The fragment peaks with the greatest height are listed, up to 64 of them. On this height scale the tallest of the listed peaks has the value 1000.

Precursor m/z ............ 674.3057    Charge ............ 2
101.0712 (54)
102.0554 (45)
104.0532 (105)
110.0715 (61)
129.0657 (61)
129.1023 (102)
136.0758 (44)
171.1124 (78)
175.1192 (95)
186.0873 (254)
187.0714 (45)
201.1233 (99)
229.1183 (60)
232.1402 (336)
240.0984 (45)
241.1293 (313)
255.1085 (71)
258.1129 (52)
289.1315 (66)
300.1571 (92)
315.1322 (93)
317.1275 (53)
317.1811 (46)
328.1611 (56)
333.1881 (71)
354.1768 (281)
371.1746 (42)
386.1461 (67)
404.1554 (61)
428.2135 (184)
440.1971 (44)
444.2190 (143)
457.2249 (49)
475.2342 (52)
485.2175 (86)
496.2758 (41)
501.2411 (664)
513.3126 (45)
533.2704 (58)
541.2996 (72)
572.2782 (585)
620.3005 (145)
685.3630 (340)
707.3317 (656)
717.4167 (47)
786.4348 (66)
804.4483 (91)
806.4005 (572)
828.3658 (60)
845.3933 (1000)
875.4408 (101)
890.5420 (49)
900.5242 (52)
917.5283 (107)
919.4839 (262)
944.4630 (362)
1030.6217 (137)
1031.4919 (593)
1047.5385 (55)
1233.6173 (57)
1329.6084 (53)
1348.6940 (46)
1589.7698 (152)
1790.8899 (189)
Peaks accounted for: y1 (175.12); y2 (232.14); y4 (444.22); y5 (501.24); y6 (572.28); y7 (685.36); y8 (845.39); y9 (944.46); y10 (1031.49); b2 (129.07); b3 (186.09); b4 (317.13); b5 (404.16); y8-NH3 (828.37); b5-H2O (386.15); b6-H2O (485.22); a2 (101.07); a4 (289.13); immonium M (104.05)
Plausible peptides:
1. AGGMSVC(cam)LAGPDGR (confident, 99%)
Modifications: carbamidomethylation on C7
Bonds covered: 11 of 13
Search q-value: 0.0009
Precursor neutral mass: 1346.597 Da
Order not shown by the fragments: A1-G2, P11-D12

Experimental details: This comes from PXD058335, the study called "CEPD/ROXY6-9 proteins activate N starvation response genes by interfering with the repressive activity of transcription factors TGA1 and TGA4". Organism(s): Arabidopsis thaliana. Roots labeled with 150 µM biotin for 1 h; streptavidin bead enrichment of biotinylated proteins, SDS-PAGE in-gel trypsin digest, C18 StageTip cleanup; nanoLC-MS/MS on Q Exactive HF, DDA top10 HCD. Sample conditions: strain: Col-0; material: root; treatment: biotin 150 µM, 1 h; extract: streptavidin pull-down of biotinylated proteins. Digestion enzyme: trypsin. Mass spectrometer: Q Exactive HF. Note that fragments of known charge are reported as if singly charged.